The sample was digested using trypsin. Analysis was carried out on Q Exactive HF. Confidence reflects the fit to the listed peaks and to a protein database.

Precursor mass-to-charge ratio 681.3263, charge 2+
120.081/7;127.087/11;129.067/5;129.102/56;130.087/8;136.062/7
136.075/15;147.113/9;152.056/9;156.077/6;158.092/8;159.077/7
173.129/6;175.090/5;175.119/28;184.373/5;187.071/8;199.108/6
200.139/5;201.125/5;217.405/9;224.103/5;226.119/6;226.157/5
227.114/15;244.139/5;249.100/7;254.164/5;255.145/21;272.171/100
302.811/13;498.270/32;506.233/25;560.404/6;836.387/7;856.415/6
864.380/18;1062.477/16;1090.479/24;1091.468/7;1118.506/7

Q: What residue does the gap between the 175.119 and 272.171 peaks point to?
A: A difference of 97.052 is observed; it matches proline (P), residue mass 97.053.

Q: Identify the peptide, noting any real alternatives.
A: SRFDQTEPEPR
Probability correct: 99%

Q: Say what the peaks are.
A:
| m/z | ion |
|---|---|
| 120.08 | F immonium |
| 158.09 | y1-17 |
| 175.12 | y1 |
| 227.11 | b2-17 |
| 244.14 | b2 |
| 255.15 | y2-17 |
| 272.17 | y2 |
| 498.27 | y4 |
| 506.23 | b4 |
| 836.39 | a7 |
| 856.42 | y7 |
| 864.38 | b7 |
| 1062.48 | a9 |
| 1090.48 | b9 |
| 1118.51 | y9 |

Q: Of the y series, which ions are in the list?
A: y1, y2, y4, y7 and y9.

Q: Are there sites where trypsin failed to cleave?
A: Yes: after R2 (1 in all).

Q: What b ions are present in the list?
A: b2, b4, b7 and b9.

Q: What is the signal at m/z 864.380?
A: Assignment for m/z 864.380: b7, i.e. the first 7 residues (SRFDQTE), charge 1+.